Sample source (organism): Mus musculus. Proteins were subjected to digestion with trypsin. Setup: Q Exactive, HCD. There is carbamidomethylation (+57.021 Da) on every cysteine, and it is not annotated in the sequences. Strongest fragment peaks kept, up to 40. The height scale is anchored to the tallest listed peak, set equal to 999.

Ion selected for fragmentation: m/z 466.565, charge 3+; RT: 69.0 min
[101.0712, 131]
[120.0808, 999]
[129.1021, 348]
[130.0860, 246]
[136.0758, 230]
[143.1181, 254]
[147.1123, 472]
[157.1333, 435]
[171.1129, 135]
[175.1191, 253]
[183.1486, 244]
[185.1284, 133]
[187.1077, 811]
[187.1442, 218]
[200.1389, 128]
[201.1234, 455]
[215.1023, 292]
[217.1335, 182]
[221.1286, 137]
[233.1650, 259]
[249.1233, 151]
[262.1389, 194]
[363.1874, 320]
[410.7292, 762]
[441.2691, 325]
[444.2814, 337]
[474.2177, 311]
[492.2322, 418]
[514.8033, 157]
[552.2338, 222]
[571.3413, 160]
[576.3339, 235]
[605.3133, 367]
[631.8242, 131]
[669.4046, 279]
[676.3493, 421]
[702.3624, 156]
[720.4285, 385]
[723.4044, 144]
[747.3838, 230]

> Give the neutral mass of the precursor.
It comes to 1396.673 Da, via (m/z − 1.00728) × 3.

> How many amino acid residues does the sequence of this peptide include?
Residue count: 13.

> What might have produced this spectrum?
FTTSDVAAIETDK [99%]

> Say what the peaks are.
147.1123 y1 +K, 262.1389 y2 +D, 363.1874 y3 +T, 492.2322 y4 +E, 605.3133 y5 +I, 676.3493 y6 +A, 747.3838 y7 +A, 249.1233 b2 +FT, 552.2338 b5 +TSD, 129.1021 y1-H2O, 130.0860 y1-NH3, 474.2177 y4-H2O, 221.1286 a2, 120.0808 F immonium